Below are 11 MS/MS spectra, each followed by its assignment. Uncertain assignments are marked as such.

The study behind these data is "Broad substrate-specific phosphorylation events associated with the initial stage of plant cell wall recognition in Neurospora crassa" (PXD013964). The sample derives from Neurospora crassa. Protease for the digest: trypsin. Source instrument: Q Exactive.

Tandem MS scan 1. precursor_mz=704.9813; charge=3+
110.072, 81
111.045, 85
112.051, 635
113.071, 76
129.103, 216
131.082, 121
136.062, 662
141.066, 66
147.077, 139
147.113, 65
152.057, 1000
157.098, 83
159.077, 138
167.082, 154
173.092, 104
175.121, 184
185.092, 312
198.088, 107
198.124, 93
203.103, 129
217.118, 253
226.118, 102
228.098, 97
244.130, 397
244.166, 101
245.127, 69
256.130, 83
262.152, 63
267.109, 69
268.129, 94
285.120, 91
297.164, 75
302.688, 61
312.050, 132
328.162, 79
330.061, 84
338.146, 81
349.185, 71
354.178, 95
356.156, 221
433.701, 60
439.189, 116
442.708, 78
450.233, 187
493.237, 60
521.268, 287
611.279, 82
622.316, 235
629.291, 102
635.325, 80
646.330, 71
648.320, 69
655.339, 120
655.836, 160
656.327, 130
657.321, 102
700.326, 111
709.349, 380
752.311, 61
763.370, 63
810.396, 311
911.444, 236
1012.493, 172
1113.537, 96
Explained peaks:
* 175.12 = y1
* 262.15 = y2
* 349.19 = y3
* 450.23 = y4
* 521.27 = y5
* 622.32 = y6
* 709.35 = y7
* 810.40 = y8
* 911.44 = y9
* 1012.49 = y10
* 1113.54 = y11
* 159.08 = b2
* 245.13 = y2-17
* 141.07 = b2-18
* 228.10 = b3-98
* 285.12 = b4-98
* 356.16 = b5-98
* 629.29 = b8-98
* 700.33 = b9-98
* 131.08 = a2
* 226.12 = int TAA-18
* 244.13 = int TAA
Likeliest peptide: SAS[Phospho]GATTAATTTTTTSTATSSR (45%); or SASGATT[Phospho]AATTTTTTSTATSSR (15%); or SASGAT[Phospho]TAATTTTTTSTATSSR (10%); or S[Phospho]ASGATTAATTTTTTSTATSSR (10%); or none of these (20%)

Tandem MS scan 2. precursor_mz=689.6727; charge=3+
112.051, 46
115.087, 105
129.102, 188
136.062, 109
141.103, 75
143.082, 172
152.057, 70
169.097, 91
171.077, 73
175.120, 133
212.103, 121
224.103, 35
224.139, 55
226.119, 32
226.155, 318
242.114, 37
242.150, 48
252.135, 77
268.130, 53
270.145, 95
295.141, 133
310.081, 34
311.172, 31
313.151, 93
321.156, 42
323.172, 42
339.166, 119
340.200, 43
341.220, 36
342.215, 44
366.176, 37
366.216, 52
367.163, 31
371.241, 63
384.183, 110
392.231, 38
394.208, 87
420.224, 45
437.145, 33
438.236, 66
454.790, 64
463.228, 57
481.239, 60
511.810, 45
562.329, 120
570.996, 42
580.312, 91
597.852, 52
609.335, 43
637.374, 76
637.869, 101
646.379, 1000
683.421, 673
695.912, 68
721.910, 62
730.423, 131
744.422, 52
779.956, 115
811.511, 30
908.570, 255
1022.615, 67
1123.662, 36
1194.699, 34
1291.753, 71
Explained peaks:
* 175.12 = y1
* 371.24 = y3
* 683.42 = y6
* 342.22 = y6(2+)
* 811.51 = y7
* 908.57 = y8
* 454.79 = y8(2+)
* 1022.62 = y9
* 511.81 = y9(2+)
* 1123.66 = y10
* 562.33 = y10(2+)
* 1194.70 = y11
* 597.85 = y11(2+)
* 1291.75 = y12
* 646.38 = y12(2+)
* 695.91 = y13(2+)
* 143.08 = b2
* 310.08 = b3
* 637.37 = y12-18(2+)
* 637.87 = y12-17(2+)
* 730.42 = y14-98(2+)
* 779.96 = y15-98(2+)
* 212.10 = b3-98
* 313.15 = b4-98
* 115.09 = a2
* 141.10 = int PA-28
* 169.10 = int PA
* 226.16 = int PK
* 252.14 = int PAT-18
* 270.15 = int PAT
* 340.20 = int NPK
* 481.24 = int PATNP
* 609.34 = int PATNPK
Likeliest peptide: AAS[Phospho]TVS[Phospho]VPATNPKPSKPVR (95%); or AAST[Phospho]VS[Phospho]VPATNPKPSKPVR (5%)
Modifications: phosphorylation on S3 and phosphorylation on S6
Calculated mass: 2065.9963 Da
Share of listed intensity explained: 70%
Cleavages seen: 12 of 18
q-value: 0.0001
Order not fixed by the main ion series: T4-S6, P14-K16, P17-V18

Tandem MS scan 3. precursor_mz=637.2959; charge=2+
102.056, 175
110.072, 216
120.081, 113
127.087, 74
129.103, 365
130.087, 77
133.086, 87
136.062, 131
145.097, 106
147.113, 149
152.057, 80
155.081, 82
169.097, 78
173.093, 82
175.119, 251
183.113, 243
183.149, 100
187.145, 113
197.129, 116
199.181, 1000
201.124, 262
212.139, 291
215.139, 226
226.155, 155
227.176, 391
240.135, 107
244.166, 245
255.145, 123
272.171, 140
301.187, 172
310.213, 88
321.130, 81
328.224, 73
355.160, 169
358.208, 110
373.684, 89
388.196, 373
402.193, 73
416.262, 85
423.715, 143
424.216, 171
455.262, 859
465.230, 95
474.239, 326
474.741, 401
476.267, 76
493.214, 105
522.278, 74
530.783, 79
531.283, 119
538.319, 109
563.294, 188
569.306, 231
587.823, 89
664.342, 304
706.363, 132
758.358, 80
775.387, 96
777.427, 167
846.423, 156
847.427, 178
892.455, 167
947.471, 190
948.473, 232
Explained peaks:
* 175.12 = y1
* 272.17 = y2
* 476.27 = y4
* 563.29 = y5
* 664.34 = y6
* 777.43 = y7
* 892.46 = y8
* 255.15 = y2-17
* 120.08 = immonium F
Likeliest peptide: TS[Phospho]LDLTSGFPR (65%); or T[Phospho]SLDLTSGFPR (25%)

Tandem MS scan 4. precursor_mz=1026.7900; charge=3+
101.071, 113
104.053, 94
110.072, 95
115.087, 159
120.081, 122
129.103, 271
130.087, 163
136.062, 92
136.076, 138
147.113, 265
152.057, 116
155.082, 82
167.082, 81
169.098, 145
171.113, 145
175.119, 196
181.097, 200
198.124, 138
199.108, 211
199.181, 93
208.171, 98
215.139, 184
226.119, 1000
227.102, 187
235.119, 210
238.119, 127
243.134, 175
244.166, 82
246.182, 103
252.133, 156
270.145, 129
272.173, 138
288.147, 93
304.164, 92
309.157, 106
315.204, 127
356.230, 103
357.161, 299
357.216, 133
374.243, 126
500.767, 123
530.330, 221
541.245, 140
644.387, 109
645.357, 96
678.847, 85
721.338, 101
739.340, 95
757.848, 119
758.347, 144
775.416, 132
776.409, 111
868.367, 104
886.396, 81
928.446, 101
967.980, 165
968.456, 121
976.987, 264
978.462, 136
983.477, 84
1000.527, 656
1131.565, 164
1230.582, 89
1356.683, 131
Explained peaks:
* 147.11 = y1
* 246.18 = y2
* 374.24 = y3
* 530.33 = y5
* 775.42 = y7
* 1000.53 = y9
* 500.77 = y9(2+)
* 1131.57 = y10
* 1356.68 = y12
* 678.85 = y12(2+)
* 243.13 = b2
* 129.10 = y1-18
* 130.09 = y1-17
* 356.23 = y3-18
* 357.22 = y3-17
* 868.37 = b9-18
* 215.14 = a2
* 252.13 = int APT-18
* 270.15 = int APT
* 357.16 = int PQM
* 101.07 = immonium Q
* 104.05 = immonium M
Likeliest peptide: LEDDGPTSAPTPATMGT[Phospho]PQMPQMNGVQVK (40%); or LEDDGPTSAPT[Phospho]PATMGTPQMPQMNGVQVK (30%); or LEDDGPTSAPTPAT[Phospho]MGTPQMPQMNGVQVK (10%); or none of these (20%)

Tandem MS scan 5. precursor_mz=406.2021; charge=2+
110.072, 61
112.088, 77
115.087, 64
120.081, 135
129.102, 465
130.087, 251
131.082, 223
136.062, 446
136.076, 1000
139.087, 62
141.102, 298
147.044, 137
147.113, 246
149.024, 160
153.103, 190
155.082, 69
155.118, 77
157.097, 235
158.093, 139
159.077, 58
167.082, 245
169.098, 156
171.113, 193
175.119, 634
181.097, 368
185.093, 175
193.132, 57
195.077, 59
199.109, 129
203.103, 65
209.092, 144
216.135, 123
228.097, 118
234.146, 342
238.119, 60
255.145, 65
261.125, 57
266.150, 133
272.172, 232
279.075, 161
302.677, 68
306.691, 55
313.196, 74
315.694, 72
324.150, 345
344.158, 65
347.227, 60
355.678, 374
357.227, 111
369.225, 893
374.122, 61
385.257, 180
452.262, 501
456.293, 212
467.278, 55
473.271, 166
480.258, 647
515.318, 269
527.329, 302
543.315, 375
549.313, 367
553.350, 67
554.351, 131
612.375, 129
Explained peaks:
* 147.11 = y1
* 234.15 = y2
* 347.23 = y3
* 355.68 = y6(2+)
* 199.11 = b2
* 129.10 = y1-18
* 130.09 = y1-17
* 216.14 = y2-18
* 515.32 = y5-98
* 612.38 = y6-98
* 306.69 = y6-98(2+)
* 181.10 = b2-18
* 171.11 = a2
Likeliest peptide: TPS[Phospho]VLSK (95%)
Modifications: phosphorylation on S3
Calculated mass: 810.3888 Da
Share of listed intensity explained: 22%
Cleavages seen: 5 of 6
Order not fixed by the main ion series: S3-V4

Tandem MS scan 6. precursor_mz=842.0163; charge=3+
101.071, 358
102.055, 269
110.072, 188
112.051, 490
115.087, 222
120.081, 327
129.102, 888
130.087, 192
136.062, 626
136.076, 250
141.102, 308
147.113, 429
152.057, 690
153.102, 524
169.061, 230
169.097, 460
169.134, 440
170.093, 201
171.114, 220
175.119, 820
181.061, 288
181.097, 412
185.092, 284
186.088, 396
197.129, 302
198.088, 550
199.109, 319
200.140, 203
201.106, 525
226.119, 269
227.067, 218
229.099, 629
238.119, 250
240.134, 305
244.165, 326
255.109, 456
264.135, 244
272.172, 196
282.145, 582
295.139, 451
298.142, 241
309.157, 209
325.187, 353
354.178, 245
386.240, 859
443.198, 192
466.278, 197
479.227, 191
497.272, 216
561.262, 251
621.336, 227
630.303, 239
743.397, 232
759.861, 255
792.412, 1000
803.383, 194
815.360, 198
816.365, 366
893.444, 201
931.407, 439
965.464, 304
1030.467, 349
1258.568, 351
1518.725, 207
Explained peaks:
* 147.11 = y1
* 386.24 = y4
* 630.30 = y6
* 816.37 = y8
* 931.41 = y9
* 1030.47 = y10
* 1258.57 = y12
* 186.09 = b2
* 129.10 = y1-18
* 130.09 = y1-17
* 200.14 = y2-18
* 497.27 = y5-18
* 169.06 = b2-17
* 255.11 = b3-98
* 354.18 = b4-98
* 240.13 = int PAA
* 298.14 = int EPA
* 443.20 = int DVPM
* 101.07 = immonium Q
* 102.06 = immonium E
Likeliest peptide: GQS[Phospho]VGDGKENDVPMVDADDEPAAK (90%)
Modifications: phosphorylation on S3
Calculated mass: 2523.0472 Da
Share of listed intensity explained: 32%
Cleavages seen: 8 of 23
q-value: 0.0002
Order not fixed by the main ion series: G1-Q2, S3-V12, P13-M14, A17-D18, D19-E20, P21-A23

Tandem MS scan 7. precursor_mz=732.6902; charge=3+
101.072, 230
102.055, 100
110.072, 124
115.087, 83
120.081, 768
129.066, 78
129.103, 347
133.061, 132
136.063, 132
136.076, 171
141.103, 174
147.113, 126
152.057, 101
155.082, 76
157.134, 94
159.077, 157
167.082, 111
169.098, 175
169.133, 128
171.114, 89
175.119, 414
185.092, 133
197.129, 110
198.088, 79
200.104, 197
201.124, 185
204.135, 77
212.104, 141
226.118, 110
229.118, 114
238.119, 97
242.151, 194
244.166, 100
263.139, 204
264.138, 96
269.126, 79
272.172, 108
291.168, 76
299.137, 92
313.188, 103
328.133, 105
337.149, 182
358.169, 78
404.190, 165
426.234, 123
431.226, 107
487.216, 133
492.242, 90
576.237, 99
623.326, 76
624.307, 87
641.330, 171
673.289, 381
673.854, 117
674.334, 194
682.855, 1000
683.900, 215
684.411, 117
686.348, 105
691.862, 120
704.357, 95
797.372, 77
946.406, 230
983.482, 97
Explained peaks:
* 147.11 = y1
* 204.14 = y2
* 291.17 = y3
* 159.08 = b2
* 358.17 = b4
* 487.22 = b5
* 983.48 = b10
* 129.10 = y1-18
* 431.23 = y5-98
* 704.36 = y8-98
* 212.10 = b3-18
* 101.07 = immonium Q
* 102.06 = immonium E
Likeliest peptide: ASAQEPSIQAVALQATTS[Phospho]ASGK (60%); or ASAQEPSIQAVALQAT[Phospho]TSASGK (20%); or ASAQEPSIQAVALQATT[Phospho]SASGK (10%); or none of these (10%)

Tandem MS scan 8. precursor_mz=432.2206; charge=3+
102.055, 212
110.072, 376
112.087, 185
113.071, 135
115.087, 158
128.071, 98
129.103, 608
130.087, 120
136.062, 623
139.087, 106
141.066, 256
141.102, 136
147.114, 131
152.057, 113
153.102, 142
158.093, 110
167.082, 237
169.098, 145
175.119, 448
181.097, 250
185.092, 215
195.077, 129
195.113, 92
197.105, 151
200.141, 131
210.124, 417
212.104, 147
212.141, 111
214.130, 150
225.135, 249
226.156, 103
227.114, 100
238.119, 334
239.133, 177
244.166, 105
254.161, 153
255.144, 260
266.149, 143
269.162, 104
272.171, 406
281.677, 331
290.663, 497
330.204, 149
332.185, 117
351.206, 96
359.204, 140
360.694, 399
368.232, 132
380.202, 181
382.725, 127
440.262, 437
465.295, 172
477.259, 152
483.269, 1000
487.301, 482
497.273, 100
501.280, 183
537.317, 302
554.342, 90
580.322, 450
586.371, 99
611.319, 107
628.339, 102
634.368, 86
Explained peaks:
* 147.11 = y1
* 244.17 = y2
* 487.30 = y4
* 586.37 = y5
* 200.14 = b2
* 129.10 = y1-18
* 130.09 = y1-17
* 226.16 = y2-18
* 269.16 = b3-98
* 368.23 = b4-98
* 497.27 = b5-98
* 611.32 = b6-98
* 477.26 = b9-98(2+)
* 102.06 = immonium E
* 112.09 = immonium R-17
Likeliest peptide: KAS[Phospho]VENVSRPK (90%)
Modifications: phosphorylation on S3
Calculated mass: 1293.6442 Da
Share of listed intensity explained: 20%
Cleavages seen: 5 of 10
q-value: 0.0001
Order not fixed by the main ion series: K1-A2, S3-N6, S8-R9

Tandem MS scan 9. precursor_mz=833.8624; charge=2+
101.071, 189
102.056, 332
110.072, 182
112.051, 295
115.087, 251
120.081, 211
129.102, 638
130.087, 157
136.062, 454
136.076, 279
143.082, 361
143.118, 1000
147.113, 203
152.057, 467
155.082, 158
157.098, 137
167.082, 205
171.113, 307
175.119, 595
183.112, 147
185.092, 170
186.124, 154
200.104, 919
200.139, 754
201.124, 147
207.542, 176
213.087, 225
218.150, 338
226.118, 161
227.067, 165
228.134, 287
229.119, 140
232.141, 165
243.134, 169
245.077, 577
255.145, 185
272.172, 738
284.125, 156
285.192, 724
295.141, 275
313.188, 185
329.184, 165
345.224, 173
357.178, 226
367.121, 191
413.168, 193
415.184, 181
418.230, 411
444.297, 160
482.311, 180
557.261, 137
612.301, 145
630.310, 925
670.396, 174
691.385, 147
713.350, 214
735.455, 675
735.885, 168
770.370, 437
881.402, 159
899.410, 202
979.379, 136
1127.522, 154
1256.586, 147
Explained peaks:
* 147.11 = y1
* 218.15 = y2
* 418.23 = y4
* 630.31 = y6
* 143.08 = b2
* 200.10 = b3
* 313.19 = b4
* 557.26 = b6
* 129.10 = y1-18
* 130.09 = y1-17
* 200.14 = y2-18
* 201.12 = y2-17
* 329.18 = y3-18
* 612.30 = y6-18
* 713.35 = y7-98
* 770.37 = y8-98
* 899.41 = y9-98
* 979.38 = y9-18
* 1127.52 = y11-98
* 115.09 = a2
* 285.19 = a4
* 284.13 = int PDA
* 413.17 = int PDAE
* 415.18 = int GIED
* 102.06 = immonium E
Likeliest peptide: AAGIEDIEGT[Phospho]PDAEAK (99%)
Modifications: phosphorylation on T10
Calculated mass: 1665.7135 Da
Share of listed intensity explained: 44%
Cleavages seen: 8 of 15
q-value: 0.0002
Order not fixed by the main ion series: E5-D6, I7-T10, P11-D12, A13-E14

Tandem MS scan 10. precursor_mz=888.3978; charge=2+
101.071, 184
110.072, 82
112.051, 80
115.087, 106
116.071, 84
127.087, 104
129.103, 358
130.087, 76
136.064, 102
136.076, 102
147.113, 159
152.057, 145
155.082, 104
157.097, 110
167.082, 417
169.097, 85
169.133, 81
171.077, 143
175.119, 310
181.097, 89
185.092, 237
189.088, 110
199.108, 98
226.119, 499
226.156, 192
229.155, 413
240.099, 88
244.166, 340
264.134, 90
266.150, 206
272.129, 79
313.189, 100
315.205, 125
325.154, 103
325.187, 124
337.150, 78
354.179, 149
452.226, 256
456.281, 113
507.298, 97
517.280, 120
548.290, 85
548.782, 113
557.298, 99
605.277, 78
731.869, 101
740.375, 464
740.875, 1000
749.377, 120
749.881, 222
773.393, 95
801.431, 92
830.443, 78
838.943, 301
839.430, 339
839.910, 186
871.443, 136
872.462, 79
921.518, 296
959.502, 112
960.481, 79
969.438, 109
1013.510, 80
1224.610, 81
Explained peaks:
* 147.11 = y1
* 244.17 = y2
* 315.21 = y3
* 517.28 = y5
* 801.43 = y9
* 872.46 = y10
* 959.50 = y11
* 189.09 = b2
* 129.10 = y1-18
* 130.09 = y1-17
* 226.16 = y2-18
* 1013.51 = y12-17
* 557.30 = y13-98(2+)
* 171.08 = b2-18
* 272.13 = b3-18
Likeliest peptide: TSTSSTT[Phospho]ASAAAAAAMAPK (30%); or TSTSS[Phospho]TTASAAAAAAMAPK (15%); or TSTSST[Phospho]TASAAAAAAMAPK (15%); or TSTS[Phospho]STTASAAAAAAMAPK (10%); or none of these (30%)

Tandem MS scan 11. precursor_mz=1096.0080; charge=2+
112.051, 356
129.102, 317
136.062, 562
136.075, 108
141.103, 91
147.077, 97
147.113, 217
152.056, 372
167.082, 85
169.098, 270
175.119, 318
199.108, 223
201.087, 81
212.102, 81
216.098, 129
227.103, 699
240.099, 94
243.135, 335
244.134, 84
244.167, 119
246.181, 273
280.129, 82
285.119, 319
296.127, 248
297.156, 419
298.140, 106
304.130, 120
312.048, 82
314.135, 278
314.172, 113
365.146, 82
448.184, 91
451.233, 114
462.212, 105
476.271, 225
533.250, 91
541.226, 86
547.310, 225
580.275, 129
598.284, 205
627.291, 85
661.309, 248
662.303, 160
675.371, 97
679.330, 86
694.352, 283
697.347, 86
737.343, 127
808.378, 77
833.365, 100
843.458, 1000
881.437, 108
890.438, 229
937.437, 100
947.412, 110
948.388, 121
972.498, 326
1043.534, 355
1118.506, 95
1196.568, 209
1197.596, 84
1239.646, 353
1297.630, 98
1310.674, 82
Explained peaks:
* 147.11 = y1
* 246.18 = y2
* 476.27 = y4
* 547.31 = y5
* 675.37 = y6
* 843.46 = y8
* 972.50 = y9
* 1043.53 = y10
* 1239.65 = y12
* 243.14 = b2
* 314.17 = b3
* 627.29 = b6
* 129.10 = y1-18
* 890.44 = y18-98(2+)
* 280.13 = int EAP-18
* 297.16 = int PAQ
* 298.14 = int EAP
* 314.14 = int PES
* 598.28 = int PAQATE
Likeliest peptide: LEAPESSAS[Phospho]PVAEPAQATEVK (75%); or LEAPESS[Phospho]ASPVAEPAQATEVK (20%)